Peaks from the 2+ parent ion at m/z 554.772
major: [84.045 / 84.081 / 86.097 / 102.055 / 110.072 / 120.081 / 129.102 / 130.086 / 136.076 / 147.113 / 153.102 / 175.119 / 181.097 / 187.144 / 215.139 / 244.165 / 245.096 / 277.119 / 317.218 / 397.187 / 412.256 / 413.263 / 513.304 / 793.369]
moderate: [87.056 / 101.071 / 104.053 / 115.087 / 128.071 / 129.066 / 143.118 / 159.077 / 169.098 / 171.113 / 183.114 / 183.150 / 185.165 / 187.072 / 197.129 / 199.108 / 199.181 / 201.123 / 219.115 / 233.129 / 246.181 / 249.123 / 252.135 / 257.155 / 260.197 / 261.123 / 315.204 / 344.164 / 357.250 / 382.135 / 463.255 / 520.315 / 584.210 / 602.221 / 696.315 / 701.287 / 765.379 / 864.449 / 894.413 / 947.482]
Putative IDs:
- PM(+15.99)VGFEDAVK (80%)
- P(+15.99)MVGFEDAVK (20%)
Precursor neutral mass: 1107.529 Da
Assigned peaks (best match):
| m/z | ion |
|---|---|
| 147.113 | y1 |
| 246.181 | y2 |
| 317.218 | y3 |
| 765.379 | y7 |
| 864.449 | y8 |
| 245.096 | b2 |
| 344.164 | b3 |
| 129.102 | y1-H2O |
| 130.086 | y1-NH3 |
| 947.482 | y9-CH4SO |
| 181.097 | b2-CH4SO |
| 84.045 | immonium E-H2O |
| 84.081 | immonium K-NH3 |
| 102.055 | immonium E |
| 104.053 | immonium M |
| 120.081 | immonium F |

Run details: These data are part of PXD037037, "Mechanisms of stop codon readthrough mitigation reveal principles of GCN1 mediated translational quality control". Species in the dataset: Caenorhabditis elegans and Homo sapiens. Protein cleavage by trypsin. Acquisition details: instrument Q Exactive HF, fragmentation HCD.